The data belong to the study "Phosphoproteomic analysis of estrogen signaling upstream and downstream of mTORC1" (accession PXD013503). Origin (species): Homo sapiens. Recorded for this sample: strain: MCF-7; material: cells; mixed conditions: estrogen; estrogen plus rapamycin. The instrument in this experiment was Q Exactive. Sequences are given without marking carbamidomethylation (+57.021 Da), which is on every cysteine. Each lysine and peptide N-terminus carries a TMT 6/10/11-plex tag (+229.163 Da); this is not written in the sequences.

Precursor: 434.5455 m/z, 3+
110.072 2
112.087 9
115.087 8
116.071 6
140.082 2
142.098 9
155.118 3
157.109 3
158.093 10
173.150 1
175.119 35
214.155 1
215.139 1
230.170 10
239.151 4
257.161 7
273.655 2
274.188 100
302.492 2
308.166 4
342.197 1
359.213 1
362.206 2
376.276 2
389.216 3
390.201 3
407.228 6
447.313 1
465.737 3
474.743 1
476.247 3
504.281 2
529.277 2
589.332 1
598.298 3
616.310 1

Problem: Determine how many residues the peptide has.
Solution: It has 8 residues.

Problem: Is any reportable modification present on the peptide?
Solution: Yes. Reportable: phosphorylation on S3.

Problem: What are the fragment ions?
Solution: 112.087 is R-17 immonium, 157.109 is y1-18, 158.093 is y1-17, 175.119 is y1, 230.170 is intact tag, 257.161 is y2-17, 273.655 is b2(2+), 274.188 is y2, 308.166 is b3-98(2+), 362.206 is a1, 389.216 is y3, 390.201 is b1, 465.737 is b6-98(2+), 476.247 is y4, 529.277 is b2-17, 589.332 is y5

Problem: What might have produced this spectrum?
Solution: {"CRS(ph)LSDVR": 0.98}

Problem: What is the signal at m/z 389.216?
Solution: Peak at m/z 389.216, assigned y3: the last 3 residues (DVR), charge 1+.